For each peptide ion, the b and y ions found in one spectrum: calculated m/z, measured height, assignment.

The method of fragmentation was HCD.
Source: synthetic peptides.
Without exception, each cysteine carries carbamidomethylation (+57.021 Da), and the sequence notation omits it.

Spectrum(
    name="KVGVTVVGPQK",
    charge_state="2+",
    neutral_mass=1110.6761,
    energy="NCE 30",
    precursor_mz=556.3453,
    mz=[147.113, 228.171, 275.171, 285.192, 372.224, 384.261, 429.246, 485.308, 528.314, 584.377, 627.382, 683.445, 728.430, 740.466, 827.499, 837.519, 884.520, 965.578, 983.588],
    y=[14, 12, 4, 2, 17, 10, 43, 4, 22, 8, 10, 14, 38, 12, 6, 2, 100, 8, 46],
    assignment=["y1", "b2", "y2", "b3", "y3", "b4", "y4", "b5", "y5", "b6", "y6", "b7", "y7", "b8", "y8", "b9", "y9", "b10", "y10"]
)

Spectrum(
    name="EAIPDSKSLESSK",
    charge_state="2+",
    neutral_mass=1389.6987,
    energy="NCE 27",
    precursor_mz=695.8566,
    mz=[147.113, 201.087, 234.145, 314.171, 321.177, 411.224, 433.235, 450.219, 490.748, 526.251, 539.275, 563.304, 595.817, 613.283, 631.335, 650.336, 778.430, 865.463, 980.490, 1070.536, 1077.542, 1157.568, 1190.626],
    y=[2, 37, 2, 10, 5, 1, 3, 1, 1, 1, 100, 1, 15, 1, 2, 4, 1, 6, 3, 1, 64, 1, 1],
    assignment=["y1", "b2", "y2", "b3", "y3", "b4", "y8(2+)", "y4", "y9(2+)", "b5", "y10(2+)", "y5", "y11(2+)", "b6", "y12(2+)", "y6", "y7", "y8", "y9", "b10", "y10", "b11", "y11"]
)

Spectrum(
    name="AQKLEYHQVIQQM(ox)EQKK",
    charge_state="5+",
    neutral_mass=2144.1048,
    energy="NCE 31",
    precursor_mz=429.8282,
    mz=[110.071, 147.113, 200.103, 275.208, 290.820, 328.198, 333.507, 340.176, 403.266, 404.205, 435.727, 468.234, 471.582, 499.756, 524.776, 525.936, 532.309, 549.291, 568.951, 570.325, 574.311, 605.833, 606.645, 638.340, 679.344, 706.869, 733.388, 788.401, 807.403, 807.409, 870.447, 935.461],
    y=[55, 100, 36, 36, 4, 5, 16, 16, 17, 14, 25, 24, 12, 78, 25, 11, 39, 39, 7, 17, 18, 13, 16, 15, 25, 6, 7, 6, 14, 14, 12, 4],
    assignment=["immonium H", "y1", "b2", "y2", "b7(3+)", "b3", "b8(3+)", "y5(2+)", "y3", "y6(2+)", "b7(2+)", "y7(2+)", "y11(3+)", "b8(2+)", "y8(2+)", "y12(3+)", "y4", "b9(2+)", "y13(3+)", "b5", "y9(2+)", "b10(2+)", "y14(3+)", "y10(2+)", "y5", "y11(2+)", "b6", "y12(2+)", "y6", "b13(2+)", "b7", "y7"]
)

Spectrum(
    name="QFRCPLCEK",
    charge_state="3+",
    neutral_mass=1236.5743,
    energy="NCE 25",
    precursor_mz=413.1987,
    mz=[147.113, 216.621, 218.597, 276.134, 276.155, 296.637, 323.665, 345.163, 401.705, 403.680, 432.235, 436.186, 481.731, 546.242, 549.270, 555.265, 592.266, 646.323, 802.403, 806.354],
    y=[16, 1, 2, 1, 8, 2, 21, 2, 2, 1, 8, 100, 17, 15, 25, 28, 4, 28, 1, 1],
    assignment=["y1", "b3(2+)", "y3(2+)", "b2", "y2", "b4(2+)", "y5(2+)", "b5(2+)", "b6(2+)", "y6(2+)", "b3", "y3", "y7(2+)", "b8(2+)", "y4", "y8(2+)", "b4", "y5", "b6", "y6"]
)

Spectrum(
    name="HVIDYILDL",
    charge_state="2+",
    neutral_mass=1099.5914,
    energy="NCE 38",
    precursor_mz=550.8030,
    mz=[132.102, 237.135, 247.129, 465.246, 628.309, 741.393],
    y=[100, 49, 36, 38, 70, 57],
    assignment=["y1", "b2", "y2", "b4", "b5", "b6"]
)

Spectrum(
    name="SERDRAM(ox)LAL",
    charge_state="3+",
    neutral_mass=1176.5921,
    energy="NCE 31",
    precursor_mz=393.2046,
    mz=[132.102, 203.139, 217.082, 322.659, 358.178, 373.183, 431.695, 488.237, 523.756],
    y=[38, 5, 3, 10, 26, 2, 100, 27, 15],
    assignment=["y1", "y2", "b2", "b5(2+)", "b6(2+)", "b3", "b7(2+)", "b8(2+)", "b9(2+)"]
)